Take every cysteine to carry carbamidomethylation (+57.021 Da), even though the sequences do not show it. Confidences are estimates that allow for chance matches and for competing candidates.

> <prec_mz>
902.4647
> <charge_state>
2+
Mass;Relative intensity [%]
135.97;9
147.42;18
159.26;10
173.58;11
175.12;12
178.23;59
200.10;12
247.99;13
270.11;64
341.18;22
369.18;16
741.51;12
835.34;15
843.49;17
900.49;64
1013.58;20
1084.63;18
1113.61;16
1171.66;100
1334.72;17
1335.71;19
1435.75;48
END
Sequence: PGDVTYSAIGGLQEQIR
Est. probability: 99%
Molecular formula: C78H126N22O27
Explained intensity: 64%
Bond coverage: 8 of 16
Peptide ends: one end was not made by the enzyme
Residues whose order the peaks leave open: P1-D3, G10-I16
Fragment matches: 175.12 (y1), 900.49 (y8), 1013.58 (y9), 1084.63 (y10), 1171.66 (y11), 1334.72 (y12), 1435.75 (y13), 270.11 (b3), 369.18 (b4), 341.18 (a4)

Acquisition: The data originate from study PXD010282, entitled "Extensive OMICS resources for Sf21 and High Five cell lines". Species listed for the study: Spodoptera frugiperda and Trichoplusia ni. Recorded for this sample: strain: High Five; material: cells; extract: tryptic peptides, high pH reversed-phase prefractionated; method: MaxQuant Andromeda peak list, HCD FTMS. Protein cleavage by trypsin. The peak lists were processed by MaxQuant, which moves fragments of known charge to their 1+ m/z.